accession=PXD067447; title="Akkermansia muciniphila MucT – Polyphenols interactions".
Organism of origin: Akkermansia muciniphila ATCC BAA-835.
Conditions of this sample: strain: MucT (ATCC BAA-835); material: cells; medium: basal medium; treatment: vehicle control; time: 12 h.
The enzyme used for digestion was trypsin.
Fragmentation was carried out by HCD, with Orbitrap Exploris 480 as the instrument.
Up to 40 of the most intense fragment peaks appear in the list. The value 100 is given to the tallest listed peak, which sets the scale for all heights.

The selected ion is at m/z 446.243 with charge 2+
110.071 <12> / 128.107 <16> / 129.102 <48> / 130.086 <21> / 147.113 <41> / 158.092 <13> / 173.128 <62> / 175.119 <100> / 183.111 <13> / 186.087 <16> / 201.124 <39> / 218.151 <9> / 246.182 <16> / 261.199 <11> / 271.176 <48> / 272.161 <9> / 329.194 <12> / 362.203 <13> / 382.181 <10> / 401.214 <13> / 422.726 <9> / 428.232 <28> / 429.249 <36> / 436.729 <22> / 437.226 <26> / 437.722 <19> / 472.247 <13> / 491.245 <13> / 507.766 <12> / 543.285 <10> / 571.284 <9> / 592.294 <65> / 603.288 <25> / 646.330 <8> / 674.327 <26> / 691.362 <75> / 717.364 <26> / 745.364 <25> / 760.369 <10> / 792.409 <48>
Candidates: {"VTVTENTK": "99%"}
Mods: none
Theoretical neutral mass: 890.4709 Da
Backbone bonds with an ion: 6 of 7
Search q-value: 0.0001
Protein match: Large ribosomal subunit protein uL6 (rplF, B2UQM5)
Location: 123-130
Measured neutral mass: 890.471 Da
Peak identities:
110.071 <12> <unassigned> / 128.107 <16> <unassigned> / 129.102 <48> <y1-H2O> / 130.086 <21> <y1-NH3> / 147.113 <41> <y1> / 158.092 <13> <unassigned> / 173.128 <62> <a2> / 175.119 <100> <unassigned> / 183.111 <13> <b2-H2O> / 186.087 <16> <unassigned> / 201.124 <39> <b2> / 218.151 <9> <unassigned> / 246.182 <16> <unassigned> / 261.199 <11> <unassigned> / 271.176 <48> <unassigned> / 272.161 <9> <unassigned> / 329.194 <12> <unassigned> / 362.203 <13> <y3> / 382.181 <10> <unassigned> / 401.214 <13> <unassigned> / 422.726 <9> <unassigned> / 428.232 <28> <unassigned> / 429.249 <36> <unassigned> / 436.729 <22> <unassigned> / 437.226 <26> <unassigned> / 437.722 <19> <unassigned> / 472.247 <13> <unassigned> / 491.245 <13> <y4> / 507.766 <12> <unassigned> / 543.285 <10> <unassigned> / 571.284 <9> <unassigned> / 592.294 <65> <y5> / 603.288 <25> <unassigned> / 646.330 <8> <unassigned> / 674.327 <26> <unassigned> / 691.362 <75> <y6> / 717.364 <26> <unassigned> / 745.364 <25> <unassigned> / 760.369 <10> <unassigned> / 792.409 <48> <y7>